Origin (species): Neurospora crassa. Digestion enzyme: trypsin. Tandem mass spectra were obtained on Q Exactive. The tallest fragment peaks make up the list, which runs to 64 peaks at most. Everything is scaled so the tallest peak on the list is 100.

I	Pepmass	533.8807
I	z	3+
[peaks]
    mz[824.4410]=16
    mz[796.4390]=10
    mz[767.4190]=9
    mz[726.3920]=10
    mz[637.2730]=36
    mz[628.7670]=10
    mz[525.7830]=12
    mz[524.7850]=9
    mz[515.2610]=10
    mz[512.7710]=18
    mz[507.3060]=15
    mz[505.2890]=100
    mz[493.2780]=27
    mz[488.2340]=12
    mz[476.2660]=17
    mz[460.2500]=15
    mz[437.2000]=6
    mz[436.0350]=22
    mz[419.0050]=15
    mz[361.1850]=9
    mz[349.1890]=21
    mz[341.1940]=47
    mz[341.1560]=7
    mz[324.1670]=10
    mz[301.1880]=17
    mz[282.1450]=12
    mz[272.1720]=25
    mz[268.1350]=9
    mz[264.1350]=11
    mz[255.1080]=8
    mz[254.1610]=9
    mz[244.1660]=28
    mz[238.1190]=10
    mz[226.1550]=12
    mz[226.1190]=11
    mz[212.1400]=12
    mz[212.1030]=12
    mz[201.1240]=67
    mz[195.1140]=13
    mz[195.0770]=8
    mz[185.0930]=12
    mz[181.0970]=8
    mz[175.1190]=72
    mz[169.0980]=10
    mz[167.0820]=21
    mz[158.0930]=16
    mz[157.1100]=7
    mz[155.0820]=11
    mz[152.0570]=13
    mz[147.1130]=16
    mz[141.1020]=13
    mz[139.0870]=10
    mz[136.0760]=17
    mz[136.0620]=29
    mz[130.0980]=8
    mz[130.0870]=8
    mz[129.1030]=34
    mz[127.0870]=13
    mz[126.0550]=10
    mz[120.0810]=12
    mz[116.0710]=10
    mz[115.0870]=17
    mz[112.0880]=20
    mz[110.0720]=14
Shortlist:
1) DLNS[Phospho]DREDDVADR (0.90)
Modifications: phosphorylation on S4
Elemental formula: C58H95N20O31P
Matched intensity: 23%
Bond coverage: 4 of 12
From protein: RNA polymerase-associated protein LEO1 (NCU03315, Q7SEM9)
Protein positions: 43-55
Species: Neurospora crassa
Precursor neutral mass: 1598.620 Da
Order taken from the database: D1-D5, R6-D9, A11-D12
Fragment matches: 175.1190 = y1 +R; 361.1850 = y3 +AD; 181.0970 = y3(2+); 460.2500 = y4 +V; 488.2340 = y8(2+); 157.1100 = y1-H2O; 158.0930 = y1-NH3; 637.2730 = y11-H3PO4(2+); 201.1240 = a2; 112.0880 = imm(R-NH3)